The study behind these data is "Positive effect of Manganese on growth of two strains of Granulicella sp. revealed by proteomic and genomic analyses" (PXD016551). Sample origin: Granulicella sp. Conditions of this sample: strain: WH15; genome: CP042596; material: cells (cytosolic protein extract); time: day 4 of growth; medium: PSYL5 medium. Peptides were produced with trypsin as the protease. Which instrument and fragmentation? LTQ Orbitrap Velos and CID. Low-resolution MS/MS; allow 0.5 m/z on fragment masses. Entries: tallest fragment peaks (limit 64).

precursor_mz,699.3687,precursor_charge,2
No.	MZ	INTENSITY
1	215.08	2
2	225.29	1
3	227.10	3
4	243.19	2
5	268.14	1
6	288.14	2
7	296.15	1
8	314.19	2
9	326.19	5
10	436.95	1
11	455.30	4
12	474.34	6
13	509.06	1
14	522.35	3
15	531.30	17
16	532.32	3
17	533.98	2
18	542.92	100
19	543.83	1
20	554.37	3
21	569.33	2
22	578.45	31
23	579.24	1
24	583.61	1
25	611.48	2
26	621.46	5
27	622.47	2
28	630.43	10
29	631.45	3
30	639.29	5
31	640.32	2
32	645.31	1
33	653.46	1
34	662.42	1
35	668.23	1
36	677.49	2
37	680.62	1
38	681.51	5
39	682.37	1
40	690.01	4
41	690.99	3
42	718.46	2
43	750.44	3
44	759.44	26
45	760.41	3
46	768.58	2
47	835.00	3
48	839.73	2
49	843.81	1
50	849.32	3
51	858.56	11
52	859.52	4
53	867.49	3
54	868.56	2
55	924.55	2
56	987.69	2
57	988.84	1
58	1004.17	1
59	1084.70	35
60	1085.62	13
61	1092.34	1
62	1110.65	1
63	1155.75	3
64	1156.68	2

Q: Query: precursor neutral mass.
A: Take the m/z, subtract 1.00728, multiply what remains by 2, and you get 1396.723 Da.

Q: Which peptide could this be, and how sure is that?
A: ELAPEVEVGGELR
Certainty: 99%

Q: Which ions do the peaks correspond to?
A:
474.34 → y4
531.30 → y5 +G
630.43 → y6 +V
759.44 → y7 +E
858.56 → y8 +V
1084.70 → y10 +PE
542.92 → y10++
1155.75 → y11 +A
578.45 → y11++
314.19 → b3 +ELA
639.29 → b6 +PEV
768.58 → b7 +E
867.49 → b8 +V
924.55 → b9 +G
1110.65 → b11 +GE
569.33 → y11-H2O++
522.35 → b5-H2O
621.46 → b6-H2O
750.44 → b7-H2O
215.08 → a2
532.32 → y5 M+1
622.47 → b6-H2O M+1
631.45 → y6 M+1
640.32 → b6 M+1
760.41 → y7 M+1
859.52 → y8 M+1
1085.62 → y10 M+1
1156.68 → y11 M+1

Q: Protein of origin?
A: Transcription termination/antitermination protein NusA (nusA, A0A4Q0SWY9, Granulicella sibirica), residues 85 to 97.

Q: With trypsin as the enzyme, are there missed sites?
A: Zero.

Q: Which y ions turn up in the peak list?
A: y4, y5, y6, y7, y8, y10 and y11.

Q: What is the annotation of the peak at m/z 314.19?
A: m/z: 314.19 | Ion: b3 | Description: the first 3 residues (ELA), charge 1+